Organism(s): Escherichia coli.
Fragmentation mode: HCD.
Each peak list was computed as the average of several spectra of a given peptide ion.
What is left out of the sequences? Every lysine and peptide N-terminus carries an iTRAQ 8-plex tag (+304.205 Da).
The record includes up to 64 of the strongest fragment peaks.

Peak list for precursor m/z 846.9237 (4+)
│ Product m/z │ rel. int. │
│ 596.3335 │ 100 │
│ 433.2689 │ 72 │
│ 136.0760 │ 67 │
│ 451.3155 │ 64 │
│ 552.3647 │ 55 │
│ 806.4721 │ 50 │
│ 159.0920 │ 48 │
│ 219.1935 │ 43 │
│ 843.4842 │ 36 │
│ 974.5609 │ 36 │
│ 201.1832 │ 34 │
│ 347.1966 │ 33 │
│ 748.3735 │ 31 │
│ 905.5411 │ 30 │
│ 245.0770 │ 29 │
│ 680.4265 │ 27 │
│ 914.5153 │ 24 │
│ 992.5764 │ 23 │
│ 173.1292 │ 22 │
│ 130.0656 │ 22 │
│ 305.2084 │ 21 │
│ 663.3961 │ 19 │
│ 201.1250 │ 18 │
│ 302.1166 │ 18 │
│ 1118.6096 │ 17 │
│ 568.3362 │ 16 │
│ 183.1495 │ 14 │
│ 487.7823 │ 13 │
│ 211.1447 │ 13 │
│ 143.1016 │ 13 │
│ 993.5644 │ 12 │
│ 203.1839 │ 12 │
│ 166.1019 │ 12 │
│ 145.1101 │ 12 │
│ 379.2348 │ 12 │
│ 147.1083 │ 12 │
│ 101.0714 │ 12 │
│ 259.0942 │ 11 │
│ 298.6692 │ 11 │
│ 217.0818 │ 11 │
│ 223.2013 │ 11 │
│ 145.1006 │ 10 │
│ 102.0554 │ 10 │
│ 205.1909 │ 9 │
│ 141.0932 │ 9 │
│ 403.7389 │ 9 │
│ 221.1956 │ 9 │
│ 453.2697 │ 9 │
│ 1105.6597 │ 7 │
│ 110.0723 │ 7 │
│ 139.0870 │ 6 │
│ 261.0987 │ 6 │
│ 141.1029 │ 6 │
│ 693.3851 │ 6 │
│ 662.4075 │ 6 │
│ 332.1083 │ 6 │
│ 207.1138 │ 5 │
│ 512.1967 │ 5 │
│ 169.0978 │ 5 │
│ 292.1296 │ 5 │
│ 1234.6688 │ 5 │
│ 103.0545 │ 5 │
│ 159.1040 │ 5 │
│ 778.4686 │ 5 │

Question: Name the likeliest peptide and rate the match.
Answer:
1) QYPIVSIEDGLDESDWDGFAYQTK 99%

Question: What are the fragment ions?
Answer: b2 at 596.33, b1 at 433.27, Imm-Y at 136.08, y1 at 451.32, y2 at 552.36, b4 at 806.47, Imm-W at 159.09, y4 at 843.48, b6-H2O at 974.56, b5 at 905.54, int(ED) at 245.08, y3 at 680.43, y5 at 914.52, b6 at 992.58, int(SI-CO) at 173.13, tag ion at 305.21, y3-NH3 at 663.40, int(SI) at 201.13, int(DW) at 302.12, y7 at 1118.61, a2 at 568.34, int(PI-CO) at 183.15, int(PI) at 211.14, b6 13C at 993.56, Imm-Q at 101.07, int(ES) at 217.08, Imm-E at 102.06, b7 at 1105.66, b3 at 693.39, y3-H2O at 662.41, int(DES) at 332.11, int(YQ) at 292.13, b8 at 1234.67, a4 at 778.47

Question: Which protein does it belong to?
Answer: Enolase (eno, P0A6P9), residues 283 to 306.